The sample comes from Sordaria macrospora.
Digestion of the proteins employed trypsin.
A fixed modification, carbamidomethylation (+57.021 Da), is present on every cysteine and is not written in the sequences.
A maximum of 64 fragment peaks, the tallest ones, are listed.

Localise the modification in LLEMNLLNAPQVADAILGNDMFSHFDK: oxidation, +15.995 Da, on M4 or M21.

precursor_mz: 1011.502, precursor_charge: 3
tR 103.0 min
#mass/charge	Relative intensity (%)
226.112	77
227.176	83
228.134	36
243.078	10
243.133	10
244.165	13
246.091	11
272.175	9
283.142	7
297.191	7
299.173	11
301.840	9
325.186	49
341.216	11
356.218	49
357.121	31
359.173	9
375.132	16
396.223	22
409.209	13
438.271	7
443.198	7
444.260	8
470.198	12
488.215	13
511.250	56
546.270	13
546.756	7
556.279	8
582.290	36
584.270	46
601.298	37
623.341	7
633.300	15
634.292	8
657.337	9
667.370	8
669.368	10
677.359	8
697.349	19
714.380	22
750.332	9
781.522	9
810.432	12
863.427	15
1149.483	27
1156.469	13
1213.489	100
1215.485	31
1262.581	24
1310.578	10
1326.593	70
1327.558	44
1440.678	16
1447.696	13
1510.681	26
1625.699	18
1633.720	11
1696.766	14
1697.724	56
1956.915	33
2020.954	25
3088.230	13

Supporting ion data: b5 at 601.298, y10 at 1213.489 and y11 at 1326.593. Fit: M21, not M4. The modification is located at M21, i.e. LLEMNLLNAPQVADAILGNDM(+15.99)FSHFDK.

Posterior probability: 99%
Assigned peaks: y3 (409.209), y4 (546.270), y5 (633.300), y9 (1156.469), y10 (1213.489), y11 (1326.593), y13 (1510.681), y14 (1625.699), y15 (1696.766), y18 (2020.954), b2 (227.176), b3 (356.218), b5 (601.298), b6 (714.380), y11-64 (1262.581), b5-17 (584.270), b6-17 (697.349), b7-17 (810.432), int. NL (228.134), int. LE (243.133), int. MN (246.091), int. NAP (283.142), int. LNA (299.173), int. PQV (325.186), int. NLL (341.216), int. EMN-18 (357.121), int. MNL (359.173), int. EMN (375.132), int. LNAP (396.223), int. LEMN (488.215), int. PQVAD (511.250), int. PQVADA (582.290)